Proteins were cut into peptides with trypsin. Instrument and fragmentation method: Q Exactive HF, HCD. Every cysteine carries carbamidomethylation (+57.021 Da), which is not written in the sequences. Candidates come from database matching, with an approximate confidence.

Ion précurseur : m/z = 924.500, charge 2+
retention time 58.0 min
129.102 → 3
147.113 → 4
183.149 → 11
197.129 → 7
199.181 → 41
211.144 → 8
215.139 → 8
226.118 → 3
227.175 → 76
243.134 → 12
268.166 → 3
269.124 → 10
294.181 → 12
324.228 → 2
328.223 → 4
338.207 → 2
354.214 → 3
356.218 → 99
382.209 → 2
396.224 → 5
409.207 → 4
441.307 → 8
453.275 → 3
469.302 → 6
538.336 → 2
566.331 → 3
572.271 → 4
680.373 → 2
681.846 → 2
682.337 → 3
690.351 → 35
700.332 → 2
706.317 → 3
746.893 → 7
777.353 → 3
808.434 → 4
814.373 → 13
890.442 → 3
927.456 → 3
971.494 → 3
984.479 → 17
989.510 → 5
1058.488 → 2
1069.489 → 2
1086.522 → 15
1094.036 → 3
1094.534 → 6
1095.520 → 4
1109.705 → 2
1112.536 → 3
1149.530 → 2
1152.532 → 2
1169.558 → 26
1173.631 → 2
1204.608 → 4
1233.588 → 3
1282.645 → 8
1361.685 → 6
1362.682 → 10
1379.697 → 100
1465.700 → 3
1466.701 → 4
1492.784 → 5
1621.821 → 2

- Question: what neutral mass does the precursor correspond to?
  The calculation (m/z − 1.00728) × 2 returns 1846.985 Da.

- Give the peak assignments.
  147.11: y1+ | 294.18: y2+ | 409.21: y3+ | 572.27: y4+ | 700.33: y5+ | 814.37: y6+ | 927.46: y7+ | 984.48: y8+ | 1112.54: y9+ | 1169.56: y10+ | 1282.65: y11+ | 1379.70: y12+ | 690.35: y12++ | 1492.78: y13+ | 746.89: y13++ | 1621.82: y14+ | 227.18: b2+ | 356.22: b3+ | 469.30: b4+ | 129.10: y1-H2O+ | 1094.53: y9-H2O+ | 1095.52: y9-NH3+ | 1152.53: y10-NH3+ | 1361.69: y12-H2O+ | 338.21: b3-H2O+ | 199.18: a2+ | 328.22: a3+ | 441.31: a4+ | 183.15: int(IP-CO) | 211.14: int(IP) | 215.14: int(LE-CO) | 243.13: int(LE) | 268.17: int(PLG) | 324.23: int(IPL) | 396.22: int(PLGQ) | 566.33: int(PLGQGI)

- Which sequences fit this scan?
  LLEIPLGQGINQYDFK
How sure: 0.99

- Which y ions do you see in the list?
  y1, y2, y3, y4, y5, y6, y7, y8, y9, y10, y11, y12, y13 and y14.